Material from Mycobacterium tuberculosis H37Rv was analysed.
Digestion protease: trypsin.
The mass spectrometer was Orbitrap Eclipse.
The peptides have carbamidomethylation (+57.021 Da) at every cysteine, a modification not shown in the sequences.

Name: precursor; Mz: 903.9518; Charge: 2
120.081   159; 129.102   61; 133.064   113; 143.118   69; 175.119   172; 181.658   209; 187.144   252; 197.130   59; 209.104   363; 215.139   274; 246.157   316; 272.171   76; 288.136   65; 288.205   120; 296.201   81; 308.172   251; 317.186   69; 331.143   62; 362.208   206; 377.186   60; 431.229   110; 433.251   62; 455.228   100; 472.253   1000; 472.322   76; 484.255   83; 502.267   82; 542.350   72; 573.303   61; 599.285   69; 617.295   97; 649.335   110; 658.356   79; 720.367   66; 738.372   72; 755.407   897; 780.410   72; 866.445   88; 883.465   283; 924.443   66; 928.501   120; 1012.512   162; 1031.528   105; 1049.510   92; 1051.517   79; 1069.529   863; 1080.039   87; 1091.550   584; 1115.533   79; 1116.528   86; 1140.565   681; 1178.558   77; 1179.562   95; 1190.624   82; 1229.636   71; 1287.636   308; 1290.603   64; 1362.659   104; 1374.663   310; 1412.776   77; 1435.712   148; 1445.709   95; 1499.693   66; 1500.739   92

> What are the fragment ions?
  175.119 y1
  246.157 y2
  472.253 y4
  658.356 y6
  755.407 y7
  883.465 y8
  1012.512 y9
  1069.529 y10
  1140.565 y11
  1287.636 y12
  1374.663 y13
  1445.709 y14
  215.139 b2
  362.208 b3
  433.251 b4
  924.443 b9
  455.228 y4-NH3
  866.445 y8-NH3
  1051.517 y10-H2O
  197.130 b2-H2O
  502.267 b5-H2O
  649.335 b6-H2O
  720.367 b7-H2O
  187.144 a2
  377.186 int. ASFA
  120.081 immonium F

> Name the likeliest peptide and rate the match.
TLFASFAGEQPSVPEAR - firm

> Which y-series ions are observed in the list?
y1, y2, y4, y6, y7, y8, y9, y10, y11, y12, y13 and y14.

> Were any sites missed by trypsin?
Count: 0.

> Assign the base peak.
mz=472.253; ion=y4; description=the last 4 residues (PEAR), charge 1+

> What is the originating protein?
HTH-type transcriptional regulator EthR (ethR, P9WMC1), residues 182 to 198.